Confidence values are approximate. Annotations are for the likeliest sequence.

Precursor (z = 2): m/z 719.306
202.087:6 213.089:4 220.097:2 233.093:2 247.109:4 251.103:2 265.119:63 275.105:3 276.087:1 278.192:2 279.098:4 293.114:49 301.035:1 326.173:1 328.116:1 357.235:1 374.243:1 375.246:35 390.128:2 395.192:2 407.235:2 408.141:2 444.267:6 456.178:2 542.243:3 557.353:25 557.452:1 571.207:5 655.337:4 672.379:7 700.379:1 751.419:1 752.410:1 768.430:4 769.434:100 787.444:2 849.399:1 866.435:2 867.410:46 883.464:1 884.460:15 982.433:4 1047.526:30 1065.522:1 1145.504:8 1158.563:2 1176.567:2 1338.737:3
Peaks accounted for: y2 +PR(+6.02) at 278.192, y3 +P at 375.246, y4 +S(+79.97) at 542.243, y5 +I at 655.337, y7 +PD at 867.410, y8 +D at 982.433, y9 +Y at 1145.504, b2 +YE at 293.114, b3 +Y at 456.178, b4 +D at 571.207, y3-H2O at 357.235, y4-H3PO4 at 444.267, y5-H3PO4 at 557.353, y6-H3PO4 at 672.379, y7-H3PO4 at 769.434, y7-H2O at 849.399, y8-H3PO4 at 884.460, y9-H3PO4 at 1047.526, y10-H3PO4 at 1176.567, b2-H2O at 275.105, a2 at 265.119, internal-DP at 213.089, internal-YD-CO at 251.103, internal-YD at 279.098, internal-PDI at 326.173, internal-DPD at 328.116, internal-EYD-H2O at 390.128, internal-EYD at 408.141
Top hit: YEYDPDIS(+79.97)PPR(+6.02)
Posterior probability: 99%
Modified residues: phosphorylation on S8 and a heavy SILAC label on R11
Elemental formula: C55[13C]6H87N14O24P
Calculated mass: 1436.5957 Da
Share of listed intensity explained: 91%
Bonds covered: 7 of 10
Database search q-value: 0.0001
Taxon: Homo sapiens
Order taken from the database: Y1-E2, P5-D6, P10-R11

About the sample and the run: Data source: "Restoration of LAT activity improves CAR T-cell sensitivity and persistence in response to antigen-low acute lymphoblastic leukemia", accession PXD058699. Species of origin: Homo sapiens. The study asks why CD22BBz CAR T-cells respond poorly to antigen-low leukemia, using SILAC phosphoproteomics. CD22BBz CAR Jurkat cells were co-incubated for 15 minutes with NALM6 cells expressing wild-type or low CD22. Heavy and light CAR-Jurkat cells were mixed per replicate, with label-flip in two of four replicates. SDS/TCEP lysis, SP3 digestion with Lys-C/trypsin, TiO2 then Fe-NTA phosphopeptide enrichment, high-pH C18 fractionation into 12 concatenated fractions; SILAC (light/medium/heavy) analysed on Q Exactive HF-X. Proteolytic enzyme: trypsin. The instrument in this experiment was Q Exactive HF-X. Fragment peaks have been charge-reduced to 1+ wherever their charge could be determined.